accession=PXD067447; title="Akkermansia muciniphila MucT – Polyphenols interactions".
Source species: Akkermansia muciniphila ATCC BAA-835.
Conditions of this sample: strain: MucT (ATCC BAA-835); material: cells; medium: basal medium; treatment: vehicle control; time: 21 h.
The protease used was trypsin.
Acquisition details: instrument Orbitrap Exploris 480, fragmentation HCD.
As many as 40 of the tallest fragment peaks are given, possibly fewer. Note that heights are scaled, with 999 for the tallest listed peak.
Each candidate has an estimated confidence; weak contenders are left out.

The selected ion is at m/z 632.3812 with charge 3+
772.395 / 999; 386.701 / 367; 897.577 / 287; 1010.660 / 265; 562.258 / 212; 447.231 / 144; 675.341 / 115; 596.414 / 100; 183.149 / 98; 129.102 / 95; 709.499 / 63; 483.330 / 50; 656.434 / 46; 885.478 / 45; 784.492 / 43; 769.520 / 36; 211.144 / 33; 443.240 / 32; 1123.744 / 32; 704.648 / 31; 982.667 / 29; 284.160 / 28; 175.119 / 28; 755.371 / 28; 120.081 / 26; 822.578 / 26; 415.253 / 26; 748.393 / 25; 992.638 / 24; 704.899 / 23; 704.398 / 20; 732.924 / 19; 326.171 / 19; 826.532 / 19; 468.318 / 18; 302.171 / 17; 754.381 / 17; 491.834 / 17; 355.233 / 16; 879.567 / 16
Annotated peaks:
175.119	y1
447.231	y4
562.258	y5
675.341	y6
772.395	y7
386.701	y7++
885.478	y8
443.240	y8++
302.171	b3
415.253	b4
656.434	b6
769.520	b7
897.577	b9
1010.660	b10
1123.744	b11
754.381	y7-H2O
755.371	y7-NH3
284.160	b3-H2O
879.567	b9-H2O
982.667	a10
183.149	internal IP-CO
211.144	internal IP
326.171	internal PID
355.233	internal ILAG
Call: STLLKILAGIIPIDSGQR 98%
Elemental formula: C85H151N23O25
Theoretical neutral mass: 1894.1251 Da
Intensity explained: 83%
Bonds covered: 11 of 17
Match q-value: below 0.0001
From protein: ABC transporter related (Amuc_0996, B2UQT9)
Residues: 356-373
Protein's organism: Akkermansia muciniphila
Precursor neutral mass: 1894.122 Da
Order taken from the database: S1-L3, K5-I6, A8-G9, S15-Q17